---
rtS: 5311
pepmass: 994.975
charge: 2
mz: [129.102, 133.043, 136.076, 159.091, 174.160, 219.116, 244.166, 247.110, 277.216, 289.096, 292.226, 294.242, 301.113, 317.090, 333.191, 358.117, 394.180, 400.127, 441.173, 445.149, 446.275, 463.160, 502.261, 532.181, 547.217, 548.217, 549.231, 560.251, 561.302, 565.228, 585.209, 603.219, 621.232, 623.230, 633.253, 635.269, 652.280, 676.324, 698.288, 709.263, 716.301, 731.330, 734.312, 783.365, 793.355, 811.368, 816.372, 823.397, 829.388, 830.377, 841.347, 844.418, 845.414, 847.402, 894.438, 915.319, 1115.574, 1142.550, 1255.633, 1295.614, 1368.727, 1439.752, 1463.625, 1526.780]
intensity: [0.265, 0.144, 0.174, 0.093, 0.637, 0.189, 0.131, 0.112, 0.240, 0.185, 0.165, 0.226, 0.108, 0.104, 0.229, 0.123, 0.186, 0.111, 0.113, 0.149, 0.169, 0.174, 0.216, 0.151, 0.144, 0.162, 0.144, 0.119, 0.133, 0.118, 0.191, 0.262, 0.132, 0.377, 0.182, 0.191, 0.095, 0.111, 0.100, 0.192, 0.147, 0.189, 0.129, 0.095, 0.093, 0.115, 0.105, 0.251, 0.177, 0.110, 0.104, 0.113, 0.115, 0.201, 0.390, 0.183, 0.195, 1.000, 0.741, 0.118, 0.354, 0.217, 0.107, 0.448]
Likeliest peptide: SSC[+57.0215]GASAILFTAFN[+0.9840]DLWK
Chance of being right: 0.99
PTMs: carbamidomethylation on C3 and deamidation on N14
Elemental formula: C90H133N21O28S
Cleavages seen: 11 of 17
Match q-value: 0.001
Protein: Cell surface mannoprotein MP65 (MP65, Q59XX2)
Taxon: Candida albicans
Residues whose order the peaks leave open: S1-A5, F10-T11, W17-K18
Peaks accounted for: 1142.550 y9, 1255.633 y10, 1526.780 y13, 894.438 y7, 1368.727 y11, 129.102 y1-18, 603.219 b7-18, 823.397 y6, 333.191 y2, 1439.752 y12, 847.402 b9, 289.096 int(C[+57.0215]GA), 829.388 b9-18, 463.160 b5, 446.275 y3, 532.181 b6-18, 445.149 b5-18, 716.301 b8-18, 133.043 imm C(cam), 561.302 y4, 621.232 b7, 734.312 b8, 1295.614 b13-18, 676.324 y5, 317.090 b3-18, 159.091 imm W

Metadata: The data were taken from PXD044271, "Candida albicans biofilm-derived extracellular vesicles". The sample derives from Candida albicans. Sample details: strain: SC5314; material: biofilm-derived extracellular vesicles; medium: RPMI 1640 with HEPES; time: 48 h biofilm growth. Protease: trypsin. MS used: Q Exactive HF.